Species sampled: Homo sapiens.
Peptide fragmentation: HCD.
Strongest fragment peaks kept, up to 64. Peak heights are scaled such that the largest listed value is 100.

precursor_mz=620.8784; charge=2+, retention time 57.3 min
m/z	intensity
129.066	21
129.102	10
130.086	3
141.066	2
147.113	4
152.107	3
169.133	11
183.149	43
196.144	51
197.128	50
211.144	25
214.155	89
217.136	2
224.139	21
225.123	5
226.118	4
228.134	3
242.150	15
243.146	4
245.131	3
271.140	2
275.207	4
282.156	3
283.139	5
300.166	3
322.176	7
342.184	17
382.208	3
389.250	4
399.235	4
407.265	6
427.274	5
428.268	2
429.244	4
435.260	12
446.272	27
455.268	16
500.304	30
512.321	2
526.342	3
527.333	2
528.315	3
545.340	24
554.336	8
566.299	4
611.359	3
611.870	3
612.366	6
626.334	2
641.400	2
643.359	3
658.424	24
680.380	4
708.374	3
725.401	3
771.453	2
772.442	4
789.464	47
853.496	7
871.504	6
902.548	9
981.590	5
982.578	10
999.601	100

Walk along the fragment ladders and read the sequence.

For the precursor at m/z 620.8784 in charge state 2+, the neutral mass is 1239.742 Da.

y series, reading in from the C-terminus, initial value water plus a proton (19.018):
y1 147.113: +128.095 = K
y2 275.207: +128.094 = K
y3 389.250: +114.043 = N
y4 446.272: +57.022 = G
y5 545.340: +99.068 = V
y6 658.424: +113.084 = L/I
y7 789.464: +131.040 = M
y8 902.548: +113.084 = L/I
y9 999.601: +97.053 = P
MH+ - last y ion: 241.15 = a gap consistent with L/I + Q

From these steps alone: [gap 241.15]PLMLVGNKK. Leu and Ile weigh the same, so both are written L.

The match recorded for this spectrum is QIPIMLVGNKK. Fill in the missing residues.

QI weighs 241.143, for the gap of 241.15.
Total: 1239.737 Da calculated, 1239.742 Da from the precursor.

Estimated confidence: 0.99
Peak identities:
- 129.10: y1-H2O
- 130.09: y1-NH3
- 147.11: y1
- 183.15: int IP-CO
- 211.14: int IP
- 214.16: a2
- 217.14: int IM-CO
- 224.14: b2-H2O
- 225.12: b2-NH3
- 242.15: b2
- 243.15: int NK
- 245.13: int IM
- 271.14: int VGN
- 275.21: y2
- 300.17: int GNK
- 322.18: b3-NH3
- 342.18: int PIM
- 389.25: y3
- 399.24: int VGNK
- 429.24: y4-NH3
- 435.26: b4-NH3
- 446.27: y4
- 455.27: int IPIM
- 500.30: y9²⁺
- 528.32: y5-NH3
- 545.34: y5
- 554.34: int PIMLV
- 566.30: b5-NH3
- 611.36: int PIMLVG
- 611.87: prec-H2O²⁺
- 612.37: prec-NH3²⁺
- 641.40: y6-NH3
- 658.42: y6
- 772.44: y7-NH3
- 789.46: y7
- 902.55: y8
- 982.58: y9-NH3
- 999.60: y9